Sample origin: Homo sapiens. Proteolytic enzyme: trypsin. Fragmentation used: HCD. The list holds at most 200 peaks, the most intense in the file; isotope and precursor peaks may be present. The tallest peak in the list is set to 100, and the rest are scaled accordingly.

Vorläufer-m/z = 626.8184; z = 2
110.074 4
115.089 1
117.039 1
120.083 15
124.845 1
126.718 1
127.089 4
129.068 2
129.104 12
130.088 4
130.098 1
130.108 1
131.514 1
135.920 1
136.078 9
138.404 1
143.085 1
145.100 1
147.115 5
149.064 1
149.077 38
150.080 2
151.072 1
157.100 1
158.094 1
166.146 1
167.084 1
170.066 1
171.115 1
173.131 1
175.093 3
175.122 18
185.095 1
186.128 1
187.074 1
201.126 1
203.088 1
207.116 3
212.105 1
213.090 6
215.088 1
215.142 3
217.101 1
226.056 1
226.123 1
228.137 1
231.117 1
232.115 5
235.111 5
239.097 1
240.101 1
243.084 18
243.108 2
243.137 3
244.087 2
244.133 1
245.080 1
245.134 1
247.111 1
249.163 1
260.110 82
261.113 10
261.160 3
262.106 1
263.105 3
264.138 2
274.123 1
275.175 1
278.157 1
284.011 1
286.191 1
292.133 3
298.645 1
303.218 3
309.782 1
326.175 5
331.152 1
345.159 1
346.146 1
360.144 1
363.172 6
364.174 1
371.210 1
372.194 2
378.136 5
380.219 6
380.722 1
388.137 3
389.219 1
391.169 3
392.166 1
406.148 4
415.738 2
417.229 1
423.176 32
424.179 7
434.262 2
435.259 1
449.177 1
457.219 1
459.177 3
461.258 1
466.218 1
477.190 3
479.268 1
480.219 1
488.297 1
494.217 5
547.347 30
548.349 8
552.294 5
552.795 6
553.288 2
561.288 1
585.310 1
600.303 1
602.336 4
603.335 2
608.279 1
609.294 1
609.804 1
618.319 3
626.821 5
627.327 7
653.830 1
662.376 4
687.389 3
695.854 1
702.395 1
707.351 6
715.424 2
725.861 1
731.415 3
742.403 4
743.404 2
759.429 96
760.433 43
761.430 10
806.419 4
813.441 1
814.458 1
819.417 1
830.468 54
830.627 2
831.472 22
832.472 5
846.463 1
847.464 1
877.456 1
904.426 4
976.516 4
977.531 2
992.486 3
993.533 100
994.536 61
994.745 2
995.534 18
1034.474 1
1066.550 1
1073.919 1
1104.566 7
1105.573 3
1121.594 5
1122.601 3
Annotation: 175.12 = y(1) +R, 303.22 = y(2) +K, 434.26 = y(3) +M, 547.35 = y(4) +L, 662.38 = y(5) +D, 759.43 = y(6) +P, 380.22 = y(6) 2+, 830.47 = y(7) +A, 415.74 = y(7) 2+, 993.53 = y(8) +Y, 1121.59 = y(9) +Q, 260.11 = b(2) +MQ, 423.18 = b(3) +Y, 494.22 = b(4) +A, 158.09 = y(1)-NH3, 286.19 = y(2)-NH3, 742.40 = y(6)-NH3, 371.21 = y(6)-H2O 2+, 813.44 = y(7)-NH3, 976.52 = y(8)-NH3, 1104.57 = y(9)-NH3, 552.29 = y(9)-H2O 2+, 243.08 = b(2)-NH3, 406.15 = b(3)-NH3, 477.19 = b(4)-NH3, 232.12 = a(2), 466.22 = a(4), 626.82 = precursor 2+, 185.10 = PD-CO internal, 207.12 = YA-CO internal, 213.09 = PD internal, 235.11 = YA internal, 245.13 = LM internal, 264.14 = QY-CO internal, 292.13 = QY internal, 326.18 = PDL internal, 363.17 = QYA internal, 457.22 = PDLM internal, 136.08 = Y immonium, 244.09 = b(2)-NH3 M+1, 261.11 = b(2) M+1, 364.17 = QYA internal M+1, 380.72 = y(6) 2+ M+1, 424.18 = b(3) M+1, 548.35 = y(4) M+1, 552.80 = y(9)-H2O 2+ M+1, 627.33 = precursor 2+ M+1, 743.40 = y(6)-NH3 M+1, 760.43 = y(6) M+1, 761.43 = y(6) M+2, 831.47 = y(7) M+1, 832.47 = y(7) M+2, 994.54 = y(8) M+1, 995.53 = y(8) M+2, 1105.57 = y(9)-NH3 M+1, 1122.60 = y(9) M+1
Peptide candidates: {"MQYAPDLMKR": 0.99}
Modified residues: none | Formula: C54H89N15O15S2 | Error: +9.5 ppm | From protein: Kelch-like protein 14 (KLHL14, Q9P2G3) | Observed mass: 1251.622 Da | Residues whose order the peaks leave open: none